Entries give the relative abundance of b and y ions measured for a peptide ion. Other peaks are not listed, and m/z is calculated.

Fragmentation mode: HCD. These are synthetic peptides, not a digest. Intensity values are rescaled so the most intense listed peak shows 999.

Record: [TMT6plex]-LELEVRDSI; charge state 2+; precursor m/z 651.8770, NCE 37
    (714.424 999) [b4+]
    (589.330 859) [y5+]
    (542.814 559) [b7++]
    (472.297 519) [b2+]
    (585.381 380) [b3+]
    (343.254 340) [b1+]
    (485.300 290) [b6++]
    (960.500 200) [y8+]
    (813.492 190) [b5+]
    (831.457 180) [y7+]
    (219.134 160) [y2+]
    (132.102 100) [y1+]
    (718.373 100) [y6+]
    (490.262 70) [y4+]
    (334.161 20) [y3+]

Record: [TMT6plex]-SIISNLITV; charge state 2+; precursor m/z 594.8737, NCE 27
    (857.529 999) [b6+]
    (219.134 839) [y2+]
    (744.445 689) [b5+]
    (970.613 599) [b7+]
    (543.370 110) [b3+]
    (630.402 50) [b4+]
    (332.218 40) [y3+]
    (430.286 40) [b2+]
    (118.086 20) [y1+]
    (1071.661 10) [b8+]

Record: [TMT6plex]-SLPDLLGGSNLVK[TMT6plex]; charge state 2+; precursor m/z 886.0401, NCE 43
    (317.202 999) [b1+]
    (376.276 470) [y1+]
    (642.366 470) [b4+]
    (430.286 420) [b2+]
    (475.344 170) [y2+]
    (755.450 130) [b5+]
    (903.546 100) [y7+]
    (588.428 60) [y3+]
    (868.534 50) [b6+]
    (702.471 40) [y4+]
    (846.525 30) [y6+]
    (1016.630 30) [y8+]
    (789.503 20) [y5+]
    (925.556 20) [b7+]
    (1129.714 20) [y9+]
    (1183.652 20) [b10+]
    (1341.794 20) [y11+]
    (982.577 10) [b8+]

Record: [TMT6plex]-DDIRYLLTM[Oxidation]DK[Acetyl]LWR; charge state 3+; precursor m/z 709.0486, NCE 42
    (460.224 999) [b2+]
    (644.388 430) [y4+]
    (175.119 380) [y1+]
    (365.208 200) [b4++]
    (345.197 150) [b1+]
    (503.282 120) [b6++]
    (573.308 100) [b3+]
    (361.198 80) [y2+]
    (759.415 70) [y5+]
    (446.740 50) [b5++]
    (610.348 50) [b8++]
    (474.282 40) [y3+]
    (559.824 40) [b7++]
    (741.379 40) [b10++]
    (833.461 20) [y12++]

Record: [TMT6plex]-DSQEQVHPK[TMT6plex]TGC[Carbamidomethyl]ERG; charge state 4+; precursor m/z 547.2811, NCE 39
    (567.300 999) [y8++]
    (817.389 260) [b5+]
    (689.330 180) [b4+]
    (635.830 170) [y9++]
    (560.288 150) [b3+]
    (916.457 130) [b6+]
    (432.229 60) [b2+]
    (518.774 60) [y7++]
    (679.283 40) [y6+]
    (685.364 40) [y10++]
    (232.140 30) [y2+]
    (345.197 30) [b1+]
    (424.222 30) [y9+++]
    (1133.594 30) [y8+]
    (378.536 20) [y8+++]
    (527.262 20) [b7++]
    (578.235 20) [y5+]
    (521.214 10) [y4+]
    (652.328 10) [b13+++]
    (749.393 10) [y11++]
    (813.915 10) [y12++]

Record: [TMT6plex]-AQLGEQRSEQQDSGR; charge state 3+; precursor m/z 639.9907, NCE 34
    (319.172 999) [y3+]
    (595.779 856) [y10++]
    (800.400 714) [b12++]
    (728.414 285) [b5+]
    (614.828 143) [b9++]

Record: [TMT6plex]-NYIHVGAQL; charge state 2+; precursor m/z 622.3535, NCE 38
    (379.213 999) [b4++]
    (620.361 639) [b3+]
    (457.258 460) [b6++]
    (507.276 310) [b2+]
    (492.777 200) [b7++]
    (757.419 170) [b4+]
    (428.748 140) [b5++]
    (344.213 70) [b1+]
    (556.806 60) [b8++]
    (260.160 50) [y2+]
    (624.346 20) [y6+]
    (856.488 20) [b5+]
    (913.509 20) [b6+]
    (984.546 20) [b7+]
    (132.102 10) [y1+]
    (487.287 10) [y5+]

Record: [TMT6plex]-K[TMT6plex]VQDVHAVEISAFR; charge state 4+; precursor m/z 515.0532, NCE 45
    (465.295 999) [b4++]
    (514.829 210) [b5++]
    (175.119 110) [y1+]
    (480.257 80) [y4+]
    (593.341 70) [y5+]
    (722.383 70) [y6+]
    (407.781 60) [b3++]
    (821.452 50) [y7+]
    (929.582 50) [b4+]
    (343.752 40) [b2++]
    (583.358 40) [b6++]
    (892.489 40) [y8+]
    (294.218 30) [b1++]
    (389.241 30) [b6+++]
    (322.187 20) [y2+]
    (393.224 20) [y3+]
    (1028.651 10) [b5+]

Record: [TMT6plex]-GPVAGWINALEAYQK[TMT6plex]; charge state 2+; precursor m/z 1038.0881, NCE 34
    (376.276 999) [y1+]
    (554.350 849) [b4+]
    (797.451 829) [b6+]
    (483.313 699) [b3+]
    (738.435 689) [y4+]
    (611.371 619) [b5+]
    (667.398 609) [y3+]
    (1165.641 609) [y8+]
    (910.535 559) [b7+]
    (504.334 529) [y2+]
    (1095.615 519) [b9+]
    (1024.578 490) [b8+]
    (287.192 470) [b1+]
    (1337.741 470) [b11+]
    (867.477 450) [y5+]
    (1278.725 400) [y9+]
    (1521.826 370) [y11+]
    (1051.599 340) [y7+]
    (1208.699 330) [b10+]
    (980.561 320) [y6+]
    (1408.779 290) [b12+]
    (1592.863 200) [y12+]
    (1464.805 160) [y10+]
    (1571.842 150) [b13+]
    (1788.985 90) [y14+]
    (384.244 80) [b2+]
    (1699.901 80) [b14+]
    (894.996 40) [y14++]

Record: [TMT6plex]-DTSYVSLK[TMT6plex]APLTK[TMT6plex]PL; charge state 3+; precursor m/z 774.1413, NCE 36
    (676.895 999) [b8++]
    (712.414 769) [b9++]
    (897.597 569) [y6+]
    (345.197 410) [b1+]
    (696.340 300) [b4+]
    (795.409 260) [b5+]
    (229.155 240) [y2+]
    (687.460 210) [y4+]
    (533.277 200) [b3+]
    (882.441 190) [b6+]
    (586.413 160) [y3+]
    (817.482 160) [b11++]
    (763.508 150) [y10++]
    (446.245 140) [b2+]
    (868.006 110) [b12++]
    (988.613 90) [y14++]
    (995.525 90) [b7+]
    (719.992 80) [y9++]
    (800.544 70) [y5+]
    (1046.635 70) [b13++]
    (813.042 60) [y11++]
    (760.940 50) [b10++]
    (938.090 50) [y13++]
    (1352.783 50) [b8+]
    (1423.820 40) [b9+]
    (894.574 30) [y12++]
    (1325.892 30) [y8+]
    (449.302 20) [y6++]
    (1526.008 10) [y10+]
    (1633.957 10) [b11+]

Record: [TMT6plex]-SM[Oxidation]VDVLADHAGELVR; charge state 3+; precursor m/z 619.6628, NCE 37
    (644.373 999) [y6+]
    (573.336 689) [y5+]
    (678.333 659) [b4+]
    (781.432 569) [y7+]
    (967.496 500) [y9+]
    (777.401 490) [b5+]
    (175.119 480) [y1+]
    (391.219 440) [y7++]
    (896.458 380) [y8+]
    (1080.580 320) [y10+]
    (1076.550 220) [b8+]
    (464.238 150) [b2+]
    (484.251 150) [y9++]
    (540.793 140) [y10++]
    (387.271 130) [y3+]
    (448.733 130) [y8++]
    (890.485 130) [b6+]
    (563.306 110) [b3+]
    (590.328 90) [y11++]
    (607.308 90) [b9++]
    (735.858 70) [b12++]
    (317.202 60) [b1+]
    (961.523 60) [b7+]
    (516.314 50) [y4+]
    (1294.675 50) [y12+]
    (274.187 40) [y2+]
    (1179.648 30) [y11+]

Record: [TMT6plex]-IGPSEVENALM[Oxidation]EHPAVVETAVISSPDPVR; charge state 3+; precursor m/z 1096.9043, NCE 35
    (1636.891 999) [y16+]
    (371.240 959) [y3+]
    (1126.594 330) [b9+]
    (1369.732 280) [y13+]
    (1239.678 240) [b10+]
    (343.254 210) [b1+]
    (1055.557 210) [b8+]
    (1270.664 200) [y12+]
    (812.472 190) [b6+]
    (941.514 190) [b7+]
    (1141.621 190) [y11+]
    (713.403 180) [b5+]
    (175.119 170) [y1+]
    (1515.756 160) [b12+]
    (1468.801 150) [y14+]
    (870.468 140) [y8+]
    (1539.838 140) [y15+]
    (757.384 120) [y7+]
    (826.911 120) [b13++]
    (1040.573 120) [y10+]
    (400.276 100) [b2+]
    (969.536 100) [y9+]
    (1386.714 80) [b11+]
    (960.490 70) [b16++]
    (1773.949 70) [y17+]
    (583.320 60) [y5+]
    (670.352 60) [y6+]
    (910.956 50) [b15++]
    (875.438 40) [b14++]
    (1010.025 40) [b17++]
    (1652.815 40) [b13+]
    (584.361 30) [b4+]
    (887.478 30) [y17++]
    (1074.546 30) [b18++]
    (1160.588 20) [b20++]
    (1210.122 20) [b21++]
    (1473.729 20) [y28++]
    (1902.992 20) [y18+]